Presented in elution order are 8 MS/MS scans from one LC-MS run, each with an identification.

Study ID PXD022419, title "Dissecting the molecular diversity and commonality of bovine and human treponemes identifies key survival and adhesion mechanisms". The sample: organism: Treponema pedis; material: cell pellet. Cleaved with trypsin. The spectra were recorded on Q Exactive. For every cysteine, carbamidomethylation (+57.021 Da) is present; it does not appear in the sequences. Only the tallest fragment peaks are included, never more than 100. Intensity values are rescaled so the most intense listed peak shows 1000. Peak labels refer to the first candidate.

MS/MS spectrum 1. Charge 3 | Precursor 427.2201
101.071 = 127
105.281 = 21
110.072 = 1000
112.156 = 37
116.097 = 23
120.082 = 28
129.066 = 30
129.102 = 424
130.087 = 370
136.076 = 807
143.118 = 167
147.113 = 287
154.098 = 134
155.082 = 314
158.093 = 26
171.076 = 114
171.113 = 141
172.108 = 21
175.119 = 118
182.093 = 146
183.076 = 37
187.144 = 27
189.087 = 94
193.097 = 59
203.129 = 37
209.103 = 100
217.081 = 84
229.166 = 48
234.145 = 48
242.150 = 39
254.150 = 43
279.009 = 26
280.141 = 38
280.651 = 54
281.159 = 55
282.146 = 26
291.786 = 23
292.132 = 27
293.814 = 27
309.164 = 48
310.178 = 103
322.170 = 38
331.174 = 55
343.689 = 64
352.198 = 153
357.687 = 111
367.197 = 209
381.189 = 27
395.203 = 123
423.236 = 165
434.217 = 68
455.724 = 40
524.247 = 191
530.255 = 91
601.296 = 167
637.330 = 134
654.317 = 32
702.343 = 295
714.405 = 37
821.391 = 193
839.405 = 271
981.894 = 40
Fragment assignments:
110.072  Imm-H
136.076  Imm-Y
129.102  y1-H2O
130.087  y1-NH3
702.343  y6
147.113  y1
839.405  y7
367.197  y3
821.391  y7-H2O
143.118  internal AV-CO
601.296  y5
423.236  b5-H2O
352.198  b4-H2O
182.093  b2-H2O
171.113  internal AV
101.071  a1
310.178  y2
209.103  internal AH
530.255  y4
331.174  b7-H2O++
281.159  b3-H2O
280.651  b6-H2O++
455.724  y8++
242.150  internal AVA
280.141  internal AAH
183.076  b2-NH3
381.189  internal AAHT
282.146  b3-NH3
172.108  a2
Sequences that fit:
1) QAVAAHTAYGYK (0.99)
Error: +2.2 ppm
Bonds covered: 8 of 11
Neutral mass: 1278.638 Da

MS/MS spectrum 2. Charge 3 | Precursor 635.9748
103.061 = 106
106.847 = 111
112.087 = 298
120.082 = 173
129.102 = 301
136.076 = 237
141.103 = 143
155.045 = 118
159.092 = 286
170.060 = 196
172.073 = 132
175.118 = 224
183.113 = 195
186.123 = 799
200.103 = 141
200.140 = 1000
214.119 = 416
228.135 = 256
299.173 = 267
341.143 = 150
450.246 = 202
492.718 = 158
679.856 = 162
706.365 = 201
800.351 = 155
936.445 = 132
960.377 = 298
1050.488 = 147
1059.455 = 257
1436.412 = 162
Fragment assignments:
200.140  a2
112.087  Imm-R-NH3
299.173  b3
228.135  b2
175.118  y1
450.246  y4
706.365  y7
120.082  Imm-F
1050.488  y10
200.103  internal AAG
936.445  y9
Sequences that fit:
1) NLAAGEDGKNTEAGQGAFR (0.90)
Error: +2.6 ppm
Bonds covered: 7 of 18
Neutral mass: 1904.903 Da

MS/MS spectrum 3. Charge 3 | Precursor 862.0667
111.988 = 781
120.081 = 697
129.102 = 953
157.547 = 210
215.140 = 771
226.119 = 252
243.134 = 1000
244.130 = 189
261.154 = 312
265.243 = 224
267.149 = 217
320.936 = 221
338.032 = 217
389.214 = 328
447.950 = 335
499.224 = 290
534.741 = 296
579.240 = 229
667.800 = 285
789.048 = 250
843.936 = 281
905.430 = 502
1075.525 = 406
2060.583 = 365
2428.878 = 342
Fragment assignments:
243.134  b2
129.102  y1-H2O
215.140  a2
120.081  Imm-F
905.430  y10
1075.525  y12
389.214  y4
261.154  y2
534.741  b9++
499.224  b8++
244.130  y2-NH3
Sequences that fit:
1) LEDKDMHQAM(+15.99)FFGLGSDGTVGANK (0.90)
Error: +1.9 ppm
Bonds covered: 7 of 23
Neutral mass: 2583.178 Da

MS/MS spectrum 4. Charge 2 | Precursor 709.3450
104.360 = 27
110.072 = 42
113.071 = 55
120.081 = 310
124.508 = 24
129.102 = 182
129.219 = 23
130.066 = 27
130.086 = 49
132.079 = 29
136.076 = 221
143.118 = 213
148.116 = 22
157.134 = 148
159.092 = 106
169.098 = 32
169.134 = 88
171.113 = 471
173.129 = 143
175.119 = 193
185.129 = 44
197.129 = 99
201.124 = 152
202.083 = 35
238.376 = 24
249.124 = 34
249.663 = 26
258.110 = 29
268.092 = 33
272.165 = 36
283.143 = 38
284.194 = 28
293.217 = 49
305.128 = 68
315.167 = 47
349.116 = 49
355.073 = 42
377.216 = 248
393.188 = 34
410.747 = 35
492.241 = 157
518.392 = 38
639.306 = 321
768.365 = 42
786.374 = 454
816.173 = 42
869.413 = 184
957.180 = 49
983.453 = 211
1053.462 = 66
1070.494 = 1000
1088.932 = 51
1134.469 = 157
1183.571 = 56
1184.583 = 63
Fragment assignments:
1070.494  y9-CH4SO
171.113  b2
786.374  y6
639.306  y5
120.081  Imm-F
377.216  y3
143.118  a2
983.453  y8-CH4SO
175.119  y1
869.413  y7-CH4SO
492.241  y4
1134.469  y9
201.124  internal IS
157.134  internal AI-CO
173.129  internal IS-CO
1184.583  y10-CH4SO isotope
1183.571  y10-CH4SO
349.116  internal SNM(+15.99)
315.167  internal ISN
185.129  internal AI
768.365  y6-H2O
202.083  internal SN
284.194  b3
Sequences that fit:
1) VAISNM(+15.99)FFDTTR (0.99)
Error: +3.3 ppm
Bonds covered: 7 of 11
Neutral mass: 1416.675 Da

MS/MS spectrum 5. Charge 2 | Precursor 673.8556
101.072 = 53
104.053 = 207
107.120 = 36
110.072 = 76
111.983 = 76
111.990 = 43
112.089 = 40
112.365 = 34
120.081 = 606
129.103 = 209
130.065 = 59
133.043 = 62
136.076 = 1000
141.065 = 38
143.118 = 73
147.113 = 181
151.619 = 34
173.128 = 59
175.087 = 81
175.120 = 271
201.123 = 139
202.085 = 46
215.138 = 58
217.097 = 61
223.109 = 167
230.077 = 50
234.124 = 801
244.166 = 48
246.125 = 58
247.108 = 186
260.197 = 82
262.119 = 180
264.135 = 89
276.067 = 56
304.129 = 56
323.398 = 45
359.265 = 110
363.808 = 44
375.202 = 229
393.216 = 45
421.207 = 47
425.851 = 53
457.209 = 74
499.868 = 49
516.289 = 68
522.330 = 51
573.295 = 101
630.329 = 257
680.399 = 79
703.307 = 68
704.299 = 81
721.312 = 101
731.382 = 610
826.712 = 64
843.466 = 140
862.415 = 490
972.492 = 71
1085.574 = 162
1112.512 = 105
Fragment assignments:
136.076  Imm-Y
234.124  a2
120.081  Imm-F
375.202  b3
129.103  y1-H2O
147.113  y1
262.119  b2
843.466  y7
359.265  y3
721.312  b6-NH3
260.197  y2
680.399  y6
522.330  y4
421.207  internal ASYV
Sequences that fit:
1) NFLEYASYVIK (0.99)
Error: +3.6 ppm
Bonds covered: 8 of 10
Neutral mass: 1345.697 Da

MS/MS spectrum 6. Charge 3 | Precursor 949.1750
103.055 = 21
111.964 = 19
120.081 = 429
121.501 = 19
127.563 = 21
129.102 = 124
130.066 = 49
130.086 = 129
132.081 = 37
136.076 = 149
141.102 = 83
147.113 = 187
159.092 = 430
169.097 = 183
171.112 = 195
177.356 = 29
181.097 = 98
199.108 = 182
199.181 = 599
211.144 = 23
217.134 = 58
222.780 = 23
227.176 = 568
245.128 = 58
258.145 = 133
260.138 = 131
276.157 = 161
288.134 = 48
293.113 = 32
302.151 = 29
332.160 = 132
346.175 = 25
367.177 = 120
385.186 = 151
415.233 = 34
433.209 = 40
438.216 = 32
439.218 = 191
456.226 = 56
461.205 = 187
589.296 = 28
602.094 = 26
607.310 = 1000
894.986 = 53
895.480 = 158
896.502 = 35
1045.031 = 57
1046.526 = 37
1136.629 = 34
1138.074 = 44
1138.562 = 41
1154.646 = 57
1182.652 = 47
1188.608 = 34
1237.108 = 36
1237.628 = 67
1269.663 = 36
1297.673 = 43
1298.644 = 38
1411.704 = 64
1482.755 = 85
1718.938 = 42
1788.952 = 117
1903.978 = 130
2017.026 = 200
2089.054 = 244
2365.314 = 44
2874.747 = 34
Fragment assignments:
607.310  y5
199.181  a2
227.176  b2
159.092  Imm-W
120.081  Imm-F
171.112  internal PT-CO
439.218  y3
461.205  internal PAYE
147.113  y1
169.097  internal PA
199.108  internal PT
276.157  y2
385.186  internal PTW
136.076  Imm-Y
258.145  y2-H2O
332.160  internal PAY
260.138  internal TW-CO
130.086  y1-NH3
129.102  y1-H2O
367.177  internal PTW-H2O
1788.952  y16
181.097  internal PT-H2O
141.102  internal PA-CO
217.134  internal FP-CO
245.128  internal FP
456.226  internal PTWA
894.986  y16++
130.066  y2-NH3++
288.134  internal TW
415.233  internal PGFL
293.113  internal YE
302.151  internal PGF
589.296  y5-H2O
346.175  internal FPT
211.144  internal IP
Sequences that fit:
1) ILFPTWANNANAEIRPGFLIPAYEK (0.90)
Error: +2.4 ppm
Bonds covered: 6 of 24
Neutral mass: 2844.503 Da

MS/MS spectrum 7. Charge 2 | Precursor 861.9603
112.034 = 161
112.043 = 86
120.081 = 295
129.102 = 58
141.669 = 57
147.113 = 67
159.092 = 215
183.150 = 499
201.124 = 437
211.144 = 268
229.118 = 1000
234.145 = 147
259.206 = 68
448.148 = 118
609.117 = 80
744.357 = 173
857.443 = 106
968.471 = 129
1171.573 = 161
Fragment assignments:
229.118  b2
183.150  internal IP-CO
201.124  a2
120.081  Imm-F
211.144  internal IP
159.092  Imm-W
744.357  y6
1171.573  y9
234.145  y2
968.471  y8-NH3
857.443  y7
147.113  y1
129.102  y1-H2O
Sequences that fit:
1) VEIPLWQLSFFESK (0.90)
Error: +1.8 ppm
Bonds covered: 6 of 13
Neutral mass: 1721.906 Da

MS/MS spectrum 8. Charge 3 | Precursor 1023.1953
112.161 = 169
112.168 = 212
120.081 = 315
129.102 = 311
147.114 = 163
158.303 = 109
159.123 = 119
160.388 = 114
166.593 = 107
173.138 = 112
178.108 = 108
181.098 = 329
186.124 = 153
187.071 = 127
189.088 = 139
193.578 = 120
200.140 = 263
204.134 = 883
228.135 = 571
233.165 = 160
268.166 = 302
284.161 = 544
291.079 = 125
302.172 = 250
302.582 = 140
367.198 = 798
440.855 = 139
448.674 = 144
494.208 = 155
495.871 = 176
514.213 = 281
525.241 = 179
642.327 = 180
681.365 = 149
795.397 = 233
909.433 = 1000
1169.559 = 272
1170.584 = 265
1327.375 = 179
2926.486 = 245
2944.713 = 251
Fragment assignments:
909.433  y8
204.134  y2
367.198  y3
228.135  internal LN
284.161  y5++
120.081  Imm-F
129.102  y1-H2O
514.213  internal PTEGE
200.140  internal LN-CO
302.172  b3
795.397  y7
642.327  b6-H2O
147.114  y1
186.124  y2-H2O
681.365  y6
189.088  b2
187.071  internal EG
Sequences that fit:
1) STILNMIGLIDTPTEGELFINNNSIYGK (0.90)
Error: +1.9 ppm
Bonds covered: 9 of 27
Neutral mass: 3066.564 Da